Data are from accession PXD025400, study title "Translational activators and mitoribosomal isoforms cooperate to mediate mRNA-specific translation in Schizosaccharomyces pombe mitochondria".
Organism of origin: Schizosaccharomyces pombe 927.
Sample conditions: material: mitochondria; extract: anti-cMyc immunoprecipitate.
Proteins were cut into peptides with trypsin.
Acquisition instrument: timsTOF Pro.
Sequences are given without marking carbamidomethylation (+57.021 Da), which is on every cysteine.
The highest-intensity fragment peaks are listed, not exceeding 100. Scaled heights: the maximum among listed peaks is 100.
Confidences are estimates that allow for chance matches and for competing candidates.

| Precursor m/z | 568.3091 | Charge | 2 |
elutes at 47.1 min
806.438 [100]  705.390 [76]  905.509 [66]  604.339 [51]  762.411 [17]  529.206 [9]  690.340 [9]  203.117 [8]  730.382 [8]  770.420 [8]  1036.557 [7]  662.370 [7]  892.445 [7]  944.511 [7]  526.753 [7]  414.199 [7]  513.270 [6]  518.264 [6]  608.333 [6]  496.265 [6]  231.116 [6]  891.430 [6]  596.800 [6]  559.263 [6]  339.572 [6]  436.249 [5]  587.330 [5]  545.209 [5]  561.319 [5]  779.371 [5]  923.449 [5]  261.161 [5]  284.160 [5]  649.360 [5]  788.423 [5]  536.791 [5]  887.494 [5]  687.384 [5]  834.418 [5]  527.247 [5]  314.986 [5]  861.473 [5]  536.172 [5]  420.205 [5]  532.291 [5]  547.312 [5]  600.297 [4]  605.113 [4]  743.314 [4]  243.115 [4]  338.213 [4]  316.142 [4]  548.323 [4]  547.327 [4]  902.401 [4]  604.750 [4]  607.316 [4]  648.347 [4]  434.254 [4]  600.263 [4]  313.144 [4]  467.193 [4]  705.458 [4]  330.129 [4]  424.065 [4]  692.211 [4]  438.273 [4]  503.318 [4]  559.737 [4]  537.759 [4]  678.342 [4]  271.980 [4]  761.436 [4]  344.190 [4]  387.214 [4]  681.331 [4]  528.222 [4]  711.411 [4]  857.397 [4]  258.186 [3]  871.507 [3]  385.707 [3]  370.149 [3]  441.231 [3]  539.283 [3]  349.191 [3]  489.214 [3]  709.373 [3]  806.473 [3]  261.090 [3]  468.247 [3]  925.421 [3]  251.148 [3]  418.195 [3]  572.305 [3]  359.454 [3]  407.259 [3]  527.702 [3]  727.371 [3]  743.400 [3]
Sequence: VMVTTGGTTLR (99%)
PTMs: none | Mass error: -2.7 ppm | Matched intensity: 44% | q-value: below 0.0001 | Order not fixed by the main ion series: G7-R11
Assignments:
- y5, 547.327
- y6, 604.339
- y7, 705.390
- y8, 806.438
- y9, 905.509
- y10, 1036.557
- b2, 231.116
- y7-H2O, 687.384
- y7-H2O²⁺, 344.190
- y8-H2O, 788.423
- y9-H2O, 887.494